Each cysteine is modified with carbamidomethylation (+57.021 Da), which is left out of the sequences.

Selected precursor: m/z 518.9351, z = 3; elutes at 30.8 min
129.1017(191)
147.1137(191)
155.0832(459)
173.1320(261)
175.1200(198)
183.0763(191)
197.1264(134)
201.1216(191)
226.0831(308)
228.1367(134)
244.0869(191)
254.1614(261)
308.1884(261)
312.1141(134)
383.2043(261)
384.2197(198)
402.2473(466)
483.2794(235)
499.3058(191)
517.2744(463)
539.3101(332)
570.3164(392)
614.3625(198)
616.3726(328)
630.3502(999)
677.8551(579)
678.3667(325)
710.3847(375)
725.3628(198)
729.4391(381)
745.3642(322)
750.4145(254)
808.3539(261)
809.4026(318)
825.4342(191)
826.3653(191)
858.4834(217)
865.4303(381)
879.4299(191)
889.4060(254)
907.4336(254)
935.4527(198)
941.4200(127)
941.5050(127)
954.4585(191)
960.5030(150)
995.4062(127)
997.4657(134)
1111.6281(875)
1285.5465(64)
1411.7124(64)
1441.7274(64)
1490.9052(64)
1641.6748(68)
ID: EAENPREVLDQVR, very strong
PTMs: none | Intensity explained: 41% | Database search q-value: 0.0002 | Stretches of unproven order: E1-A2, E3-N4, P5-R6, Q11-V12
Ion assignments: y1 (175.1200); y3 (402.2473); y4 (517.2744); y5 (630.3502); y6 (729.4391); y7 (858.4834); y9 (1111.6281); y11^2 (677.8551); b7 (826.3653); b2-H2O (183.0763); b3-H2O (312.1141); b7-H2O (808.3539); b8-H2O (907.4336); internal PRE (383.2043); internal PREVLD (710.3847)

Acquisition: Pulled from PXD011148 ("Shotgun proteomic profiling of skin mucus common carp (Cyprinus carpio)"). Organism of origin: Cyprinus carpio. Sample details: material: skin mucus; treatment: non-exposed control; group: non-exposed control. Digested with trypsin. Run on TripleTOF 5600.